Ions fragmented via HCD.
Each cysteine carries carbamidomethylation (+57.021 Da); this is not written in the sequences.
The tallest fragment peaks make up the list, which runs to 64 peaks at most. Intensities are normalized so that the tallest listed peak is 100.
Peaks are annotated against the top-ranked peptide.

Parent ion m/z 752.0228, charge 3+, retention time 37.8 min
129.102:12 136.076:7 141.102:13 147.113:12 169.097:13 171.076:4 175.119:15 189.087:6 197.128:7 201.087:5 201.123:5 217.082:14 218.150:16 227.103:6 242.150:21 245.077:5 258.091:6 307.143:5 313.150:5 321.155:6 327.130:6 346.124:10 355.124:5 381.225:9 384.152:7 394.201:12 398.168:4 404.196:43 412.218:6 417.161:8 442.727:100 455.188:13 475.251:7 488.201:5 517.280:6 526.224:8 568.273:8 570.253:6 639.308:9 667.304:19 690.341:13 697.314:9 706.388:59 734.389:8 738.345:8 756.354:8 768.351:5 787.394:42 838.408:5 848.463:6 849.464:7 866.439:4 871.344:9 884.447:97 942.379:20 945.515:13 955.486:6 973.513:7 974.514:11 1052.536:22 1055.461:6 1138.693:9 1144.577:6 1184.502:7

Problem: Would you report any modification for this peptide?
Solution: The answer is no.

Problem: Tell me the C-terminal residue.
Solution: Lysine (K).

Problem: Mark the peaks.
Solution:
- y1+, 147.113
- y2+, 218.150
- y5+, 475.251
- y7+, 690.341
- y8+, 787.394
- y8++, 394.201
- y9+, 884.447
- y9++, 442.727
- y10+, 955.486
- y11+, 1052.536
- b2+, 217.082
- b3+, 346.124
- b4+, 417.161
- b5+, 488.201
- y1-H2O+, 129.102
- y2-NH3+, 201.123
- y9-H2O+, 866.439
- b10-H2O+, 871.344
- b11-H2O+, 942.379
- b12-H2O+, 1055.461
- b13-H2O+, 1184.502
- a2+, 189.087
- internal PA-CO, 141.102
- internal PA, 169.097
- internal EA, 201.087
- internal EP, 227.103
- internal DE, 245.077
- internal PSQ, 313.150
- internal PSQGAE, 570.253

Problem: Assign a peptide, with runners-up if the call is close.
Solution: TDEAAGATGDAIEPAPPSQGAEAK [0.99]

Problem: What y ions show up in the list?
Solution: y1, y2, y5, y7, y8, y9, y10 and y11.

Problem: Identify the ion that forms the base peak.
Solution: m/z: 442.727 | Ion: y9++ | Description: the last 9 residues (PPSQGAEAK), charge 2+